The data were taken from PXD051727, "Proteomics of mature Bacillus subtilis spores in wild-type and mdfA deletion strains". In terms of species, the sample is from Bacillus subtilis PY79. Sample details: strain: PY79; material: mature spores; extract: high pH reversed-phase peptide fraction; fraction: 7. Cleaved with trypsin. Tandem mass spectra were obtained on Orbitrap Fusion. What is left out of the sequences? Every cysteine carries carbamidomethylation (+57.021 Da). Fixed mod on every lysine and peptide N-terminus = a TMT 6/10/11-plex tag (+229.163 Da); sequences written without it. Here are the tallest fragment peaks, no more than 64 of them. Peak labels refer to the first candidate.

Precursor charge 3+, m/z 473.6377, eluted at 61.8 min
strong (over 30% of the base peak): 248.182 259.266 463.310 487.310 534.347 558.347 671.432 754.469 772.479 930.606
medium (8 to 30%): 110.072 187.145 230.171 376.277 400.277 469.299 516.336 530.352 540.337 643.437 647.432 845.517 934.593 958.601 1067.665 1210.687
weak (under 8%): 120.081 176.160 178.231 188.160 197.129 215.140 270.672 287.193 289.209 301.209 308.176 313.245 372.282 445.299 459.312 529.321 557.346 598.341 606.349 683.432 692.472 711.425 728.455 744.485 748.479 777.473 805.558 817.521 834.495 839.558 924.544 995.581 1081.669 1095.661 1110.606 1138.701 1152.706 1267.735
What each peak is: 376.277 [y1 +K]; 463.310 [y2 +S]; 534.347 [y3 +A]; 647.432 [y4 +I]; 748.479 [y5 +T]; 287.193 [b1 +G]; 400.277 [b2 +I]; 487.310 [b3 +S]; 558.347 [b4 +A]; 671.432 [b5 +I]; 772.479 [b6 +T]; 445.299 [y2-H2O]; 516.336 [y3-H2O]; 469.299 [b3-H2O]; 540.337 [b4-H2O]; 754.469 [b6-H2O]; 372.282 [a2]; 459.312 [a3]; 530.352 [a4]; 643.437 [a5]; 744.485 [a6]; 187.145 [internal IT-CO]; 197.129 [internal IT-H2O]; 215.140 [internal IT]; 230.171 [tag ion]
ID: GISAITIASK
Estimated confidence: 99%
Competing matches: none in contention
Elemental formula: C58[13C]8H117N13[15N]2O18
Precursor mass error: +0.2 ppm
Cleavages seen: 9 of 9
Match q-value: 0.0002